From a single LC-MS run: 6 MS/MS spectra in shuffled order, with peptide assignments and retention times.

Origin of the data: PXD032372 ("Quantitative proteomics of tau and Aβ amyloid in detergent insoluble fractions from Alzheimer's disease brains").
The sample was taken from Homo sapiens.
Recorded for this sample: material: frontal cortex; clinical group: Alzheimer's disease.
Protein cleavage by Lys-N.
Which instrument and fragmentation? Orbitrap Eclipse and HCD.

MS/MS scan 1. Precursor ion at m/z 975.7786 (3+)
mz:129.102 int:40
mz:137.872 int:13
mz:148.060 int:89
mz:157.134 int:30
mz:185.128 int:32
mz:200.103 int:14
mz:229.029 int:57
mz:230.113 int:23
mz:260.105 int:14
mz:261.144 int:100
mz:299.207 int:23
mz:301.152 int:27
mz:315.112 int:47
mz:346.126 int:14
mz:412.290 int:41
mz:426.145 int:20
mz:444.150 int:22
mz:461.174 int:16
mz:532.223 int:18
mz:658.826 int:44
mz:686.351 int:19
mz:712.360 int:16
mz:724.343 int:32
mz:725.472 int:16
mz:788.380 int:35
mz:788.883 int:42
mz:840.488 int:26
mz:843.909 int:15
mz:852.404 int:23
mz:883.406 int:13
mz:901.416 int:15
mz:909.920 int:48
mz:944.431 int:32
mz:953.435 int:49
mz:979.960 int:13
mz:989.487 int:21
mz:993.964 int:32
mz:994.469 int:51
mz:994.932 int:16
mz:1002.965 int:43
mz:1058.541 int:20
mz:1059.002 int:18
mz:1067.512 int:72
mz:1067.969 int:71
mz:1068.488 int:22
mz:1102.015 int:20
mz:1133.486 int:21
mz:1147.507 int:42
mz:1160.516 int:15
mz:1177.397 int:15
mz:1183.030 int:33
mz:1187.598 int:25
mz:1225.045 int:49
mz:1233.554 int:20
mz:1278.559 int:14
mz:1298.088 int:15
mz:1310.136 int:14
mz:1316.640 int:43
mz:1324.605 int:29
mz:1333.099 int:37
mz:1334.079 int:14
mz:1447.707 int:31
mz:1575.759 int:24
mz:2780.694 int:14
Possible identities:
1. KAVIKNADMSEEMQQDSVEC[Carbamidomethyl]ATQALE (prob. 99%)
Ion assignments: 148.060: y1, 261.144: y2, 299.207: b3, 412.290: b4, 725.472: b7, 840.488: b8, 1187.598: b11, 1316.640: b12, 658.826: b12 2+, 1447.707: b13, 724.343: b13 2+, 1575.759: b14, 788.380: b14 2+, 852.404: b15 2+, 909.920: b16 2+, 953.435: b17 2+, 1002.965: b18 2+, 1067.512: b19 2+, 1147.507: b20 2+, 1183.030: b21 2+, 1233.554: b22 2+, 1333.099: b24 2+, 843.909: b15-NH3 2+, 901.416: b16-NH3 2+, 944.431: b17-H2O 2+, 993.964: b18-H2O 2+, 994.469: b18-NH3 2+, 1225.045: b22-NH3 2+, 1324.605: b24-NH3 2+, 157.134: int(AL-CO), 185.128: int(AL), 200.103: int(QA), 230.113: int(TQ), 260.105: int(MQ), 301.152: int(ATQ), 346.126: int(SEE), 788.883: b14 2+ isotope
Retention time: 70.5 min

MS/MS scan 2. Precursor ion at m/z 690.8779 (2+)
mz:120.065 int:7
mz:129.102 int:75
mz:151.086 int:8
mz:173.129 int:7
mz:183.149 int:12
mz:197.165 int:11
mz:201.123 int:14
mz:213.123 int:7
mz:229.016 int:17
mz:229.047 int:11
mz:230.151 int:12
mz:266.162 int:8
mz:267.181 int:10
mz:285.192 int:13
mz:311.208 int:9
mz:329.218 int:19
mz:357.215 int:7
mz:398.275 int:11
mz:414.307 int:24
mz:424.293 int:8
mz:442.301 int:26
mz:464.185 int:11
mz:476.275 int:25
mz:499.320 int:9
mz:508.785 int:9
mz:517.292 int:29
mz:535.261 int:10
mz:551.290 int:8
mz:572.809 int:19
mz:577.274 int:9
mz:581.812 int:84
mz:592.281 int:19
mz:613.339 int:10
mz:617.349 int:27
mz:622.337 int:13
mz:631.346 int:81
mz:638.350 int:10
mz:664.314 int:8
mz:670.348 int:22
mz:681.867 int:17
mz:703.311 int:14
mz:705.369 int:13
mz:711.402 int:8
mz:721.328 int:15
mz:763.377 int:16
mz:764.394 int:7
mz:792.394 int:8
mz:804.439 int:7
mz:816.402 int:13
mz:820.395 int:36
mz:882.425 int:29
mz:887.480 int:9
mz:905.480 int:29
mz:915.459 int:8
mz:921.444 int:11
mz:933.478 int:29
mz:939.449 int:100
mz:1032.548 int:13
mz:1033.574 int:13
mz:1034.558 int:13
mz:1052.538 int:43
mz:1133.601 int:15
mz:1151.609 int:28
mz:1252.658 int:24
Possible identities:
1. KTVIGPDGHKEVT (prob. 99%)
Ion assignments: 120.065: y1, 476.275: y4, 670.348: y6, 882.425: y8, 939.449: y9, 1052.538: y10, 1151.609: y11, 1252.658: y12, 230.151: b2, 329.218: b3, 442.301: b4, 499.320: b5, 711.402: b7, 905.480: b9, 1033.574: b10, 517.292: b10 2+, 581.812: b11 2+, 631.346: b12 2+, 201.123: y2-H2O, 921.444: y9-H2O, 1133.601: y11-H2O, 213.123: b2-NH3, 311.208: b3-H2O, 424.293: b4-H2O, 887.480: b9-H2O, 508.785: b10-NH3 2+, 572.809: b11-H2O 2+, 622.337: b12-H2O 2+, 414.307: a4, 681.867: prec-H2O 2+, 266.162: int(HK), 357.215: int(KEV), 535.261: int(PDGHK)
Retention time: 21.7 min

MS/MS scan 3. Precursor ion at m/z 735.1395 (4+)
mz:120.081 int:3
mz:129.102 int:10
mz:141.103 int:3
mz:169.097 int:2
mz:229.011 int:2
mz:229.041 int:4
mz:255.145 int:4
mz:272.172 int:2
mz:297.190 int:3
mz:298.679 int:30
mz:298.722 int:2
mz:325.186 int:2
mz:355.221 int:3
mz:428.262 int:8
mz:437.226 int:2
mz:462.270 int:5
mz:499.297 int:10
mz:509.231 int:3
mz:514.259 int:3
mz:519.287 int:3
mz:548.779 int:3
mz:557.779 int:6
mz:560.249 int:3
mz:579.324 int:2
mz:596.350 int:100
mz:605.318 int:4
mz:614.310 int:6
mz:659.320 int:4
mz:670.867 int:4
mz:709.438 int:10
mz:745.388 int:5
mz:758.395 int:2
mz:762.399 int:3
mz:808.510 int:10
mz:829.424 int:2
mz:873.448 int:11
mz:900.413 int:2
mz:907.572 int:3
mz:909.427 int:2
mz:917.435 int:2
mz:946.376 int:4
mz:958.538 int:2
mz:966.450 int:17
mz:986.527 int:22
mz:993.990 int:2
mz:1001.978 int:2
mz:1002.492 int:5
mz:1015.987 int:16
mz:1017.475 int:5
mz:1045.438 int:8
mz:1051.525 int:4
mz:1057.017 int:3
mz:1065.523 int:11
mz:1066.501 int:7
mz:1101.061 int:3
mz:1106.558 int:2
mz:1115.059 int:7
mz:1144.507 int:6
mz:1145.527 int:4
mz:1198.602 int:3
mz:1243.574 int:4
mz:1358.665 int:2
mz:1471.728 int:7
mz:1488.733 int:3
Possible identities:
1. KGYLGPEQLPDC[Carbamidomethyl]LKGC[Carbamidomethyl]DVVVIPAGVPR (prob. 99%)
Ion assignments: 272.172: y2, 428.262: y4, 499.297: y5, 596.350: y6, 298.679: y6 2+, 709.438: y7, 355.221: y7 2+, 808.510: y8, 907.572: y9, 462.270: b4, 519.287: b5, 745.388: b7, 873.448: b8, 437.226: b8 2+, 986.527: b9, 1198.602: b11, 1471.728: b13, 966.450: b17 2+, 1015.987: b18 2+, 1065.523: b19 2+, 1115.059: b20 2+, 255.145: y2-NH3, 579.324: y6-NH3, 169.097: b2-NH3, 900.413: b16-NH3 2+, 1057.017: b19-NH3 2+, 1106.558: b20-NH3 2+, 958.538: a9, 325.186: int(PAGV)
Retention time: 86.9 min

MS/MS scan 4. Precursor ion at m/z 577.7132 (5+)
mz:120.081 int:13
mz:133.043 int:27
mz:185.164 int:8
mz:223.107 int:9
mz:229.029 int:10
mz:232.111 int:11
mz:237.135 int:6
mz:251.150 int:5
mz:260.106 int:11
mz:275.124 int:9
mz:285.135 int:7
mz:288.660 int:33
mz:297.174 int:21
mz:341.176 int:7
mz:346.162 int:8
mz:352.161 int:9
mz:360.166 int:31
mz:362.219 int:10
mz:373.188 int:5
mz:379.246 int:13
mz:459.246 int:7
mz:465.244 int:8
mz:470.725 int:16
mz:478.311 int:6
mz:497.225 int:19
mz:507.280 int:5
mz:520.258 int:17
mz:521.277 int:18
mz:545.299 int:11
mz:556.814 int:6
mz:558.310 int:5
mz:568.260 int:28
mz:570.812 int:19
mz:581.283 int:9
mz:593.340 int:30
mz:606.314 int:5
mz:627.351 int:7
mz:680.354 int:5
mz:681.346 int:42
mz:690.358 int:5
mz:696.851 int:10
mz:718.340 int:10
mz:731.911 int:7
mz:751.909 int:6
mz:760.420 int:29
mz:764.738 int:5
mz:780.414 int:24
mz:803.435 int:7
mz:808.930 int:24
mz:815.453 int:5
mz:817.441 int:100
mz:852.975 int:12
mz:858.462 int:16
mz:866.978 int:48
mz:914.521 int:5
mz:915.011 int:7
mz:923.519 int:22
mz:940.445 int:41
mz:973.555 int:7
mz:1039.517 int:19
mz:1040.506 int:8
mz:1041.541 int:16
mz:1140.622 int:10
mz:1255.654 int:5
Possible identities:
1. KLHVDPENFRLLGNVLVC[Carbamidomethyl]VLAHHFG (prob. 99%)
Ion assignments: 223.107: y2, 360.166: y3, 497.225: y4, 568.260: y5, 681.346: y6, 341.176: y6 2+, 780.414: y7, 940.445: y8, 470.725: y8 2+, 1039.517: y9, 520.258: y9 2+, 764.738: y20 3+, 379.246: b3, 478.311: b4, 593.340: b5, 297.174: b5 2+, 731.911: b12 2+, 760.420: b13 2+, 507.280: b13 3+, 817.441: b14 2+, 545.299: b14 3+, 866.978: b15 2+, 923.519: b16 2+, 362.219: b3-NH3, 288.660: b5-NH3 2+, 751.909: b13-NH3 2+, 808.930: b14-NH3 2+, 858.462: b15-NH3 2+, 914.521: b16-H2O 2+, 915.011: b16-NH3 2+, 232.111: int(VC[Carbamidomethyl]-CO), 237.135: int(HV), 251.150: int(LH), 260.106: int(VC[Carbamidomethyl]), 275.124: int(HH), 285.135: int(HF), 346.162: int(AHH), 352.161: int(HVD), 373.188: int(LVC[Carbamidomethyl]), 459.246: int(LAHH), 465.244: int(LHVD), 120.081: F immonium, 133.043: C(cam) immonium
Retention time: 105.4 min

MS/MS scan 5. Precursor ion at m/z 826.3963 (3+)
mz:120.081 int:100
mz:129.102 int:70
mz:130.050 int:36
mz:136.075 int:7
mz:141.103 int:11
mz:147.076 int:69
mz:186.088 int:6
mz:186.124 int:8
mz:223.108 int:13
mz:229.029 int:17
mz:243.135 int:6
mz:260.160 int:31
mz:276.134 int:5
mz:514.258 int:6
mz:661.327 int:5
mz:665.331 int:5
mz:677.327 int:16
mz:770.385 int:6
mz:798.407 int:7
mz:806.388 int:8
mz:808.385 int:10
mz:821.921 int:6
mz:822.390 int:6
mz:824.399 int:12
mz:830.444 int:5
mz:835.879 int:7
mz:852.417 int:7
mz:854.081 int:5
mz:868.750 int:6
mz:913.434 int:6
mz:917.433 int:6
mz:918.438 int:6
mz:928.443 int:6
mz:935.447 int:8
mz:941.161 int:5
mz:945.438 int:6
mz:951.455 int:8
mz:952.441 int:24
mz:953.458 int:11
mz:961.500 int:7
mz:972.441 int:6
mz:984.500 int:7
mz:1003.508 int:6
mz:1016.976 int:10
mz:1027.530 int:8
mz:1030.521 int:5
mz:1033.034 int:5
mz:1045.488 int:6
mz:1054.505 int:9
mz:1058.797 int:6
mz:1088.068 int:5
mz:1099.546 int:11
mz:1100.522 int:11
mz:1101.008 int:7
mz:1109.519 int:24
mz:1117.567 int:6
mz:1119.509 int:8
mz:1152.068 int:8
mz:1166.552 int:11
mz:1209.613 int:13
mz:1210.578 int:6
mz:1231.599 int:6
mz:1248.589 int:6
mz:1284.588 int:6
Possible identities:
1. KENAAYFQFFSDVREAEGQLQ (prob. 99%)
Ion assignments: 147.076: y1, 260.160: y2, 1231.599: y11, 514.258: b5, 677.327: b6, 824.399: b7, 952.441: b8, 852.417: b14 2+, 1016.976: b17 2+, 1045.488: b18 2+, 1109.519: b19 2+, 130.050: y1-NH3, 243.135: y2-NH3, 913.434: y8-NH3, 1166.552: y20-NH3 2+, 806.388: b7-H2O, 1100.522: b19-H2O 2+, 1101.008: b19-NH3 2+, 186.088: int(NA), 276.134: int(FQ), 120.081: F immonium, 136.075: Y immonium
Retention time: 95.1 min

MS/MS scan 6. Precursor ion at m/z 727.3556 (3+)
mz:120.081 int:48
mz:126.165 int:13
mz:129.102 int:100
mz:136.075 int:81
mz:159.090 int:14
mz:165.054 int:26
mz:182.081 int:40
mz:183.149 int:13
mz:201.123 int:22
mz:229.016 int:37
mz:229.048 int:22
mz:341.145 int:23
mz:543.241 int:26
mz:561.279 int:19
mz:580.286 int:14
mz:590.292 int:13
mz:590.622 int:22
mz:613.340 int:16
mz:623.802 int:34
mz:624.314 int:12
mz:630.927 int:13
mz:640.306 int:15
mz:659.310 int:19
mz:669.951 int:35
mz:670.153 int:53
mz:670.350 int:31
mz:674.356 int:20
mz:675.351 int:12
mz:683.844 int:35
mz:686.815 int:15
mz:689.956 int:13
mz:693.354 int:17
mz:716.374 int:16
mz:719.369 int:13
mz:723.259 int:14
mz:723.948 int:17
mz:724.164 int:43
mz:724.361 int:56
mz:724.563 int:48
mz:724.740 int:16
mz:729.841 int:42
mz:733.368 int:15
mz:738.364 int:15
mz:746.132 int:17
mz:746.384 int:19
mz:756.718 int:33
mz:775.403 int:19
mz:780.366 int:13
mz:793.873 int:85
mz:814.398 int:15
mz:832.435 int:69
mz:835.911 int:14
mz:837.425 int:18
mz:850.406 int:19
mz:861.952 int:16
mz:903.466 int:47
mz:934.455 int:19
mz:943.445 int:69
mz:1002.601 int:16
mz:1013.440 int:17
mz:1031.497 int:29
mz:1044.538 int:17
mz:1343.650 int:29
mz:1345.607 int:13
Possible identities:
1. KSPDDPSRYISPDQLADLY (prob. 99%)
Ion assignments: 182.081: y1, 934.455: y8, 543.241: b5, 580.286: b10 2+, 623.802: b11 2+, 1343.650: b12, 729.841: b13 2+, 793.873: b14 2+, 850.406: b15 2+, 943.445: b17 2+, 341.145: int(PDQ), 136.075: Y immonium
Retention time: 87.5 min